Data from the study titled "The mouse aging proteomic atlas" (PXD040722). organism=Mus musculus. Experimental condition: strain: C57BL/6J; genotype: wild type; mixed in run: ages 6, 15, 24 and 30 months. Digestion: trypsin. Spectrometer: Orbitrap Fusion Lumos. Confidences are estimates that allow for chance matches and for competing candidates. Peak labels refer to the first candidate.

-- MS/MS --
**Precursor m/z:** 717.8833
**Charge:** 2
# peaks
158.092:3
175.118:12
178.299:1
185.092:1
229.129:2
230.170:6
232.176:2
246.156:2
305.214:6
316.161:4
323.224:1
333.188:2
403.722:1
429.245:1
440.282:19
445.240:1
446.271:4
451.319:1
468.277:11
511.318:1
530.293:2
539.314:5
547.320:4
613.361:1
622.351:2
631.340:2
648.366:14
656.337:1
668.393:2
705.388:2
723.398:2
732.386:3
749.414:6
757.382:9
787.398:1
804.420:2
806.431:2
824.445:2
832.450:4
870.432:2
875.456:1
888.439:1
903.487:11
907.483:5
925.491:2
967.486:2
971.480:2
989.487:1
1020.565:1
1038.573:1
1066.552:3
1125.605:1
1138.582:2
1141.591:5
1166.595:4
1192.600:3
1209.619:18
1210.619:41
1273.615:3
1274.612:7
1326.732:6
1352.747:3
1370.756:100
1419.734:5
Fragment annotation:
175.118,y(1)
246.156,y(2)
333.188,y(3)
446.271,y(4)
547.320,y(5)
648.366,y(6)
749.414,y(7)
967.486,y(9)
468.277,b(1)
539.314,b(2)
787.398,b(4)
888.439,b(5)
989.487,b(6)
158.092,y(1)-NH3
229.129,y(2)-NH3
316.161,y(3)-NH3
429.245,y(4)-NH3
530.293,y(5)-NH3
631.340,y(6)-NH3
732.386,y(7)-NH3
832.450,y(8)-CH4SO
903.487,y(9)-CH4SO
622.351,b(3)-CH4SO
723.398,b(4)-CH4SO
824.445,b(5)-CH4SO
870.432,b(5)-H2O
925.491,b(6)-CH4SO
971.480,b(6)-H2O
1038.573,b(7)-CH4SO
1125.605,b(8)-CH4SO
440.282,a(1)
511.318,a(2)
305.214,tag ion
Peptide: (tmtpro)-YAM(ox)TTTLSAR
Conf.: 99%
PTMs: a TMTpro tag on the N-terminus and oxidation on M3 | Molecular formula: C55[13C]7H104N14[15N]2O20S | Monoisotopic mass: 1433.7509 Da | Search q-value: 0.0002 | Protein match: MYG1 exonuclease (Myg1, Q9JK81) | Species: Mus musculus | Residues the ladder does not order: none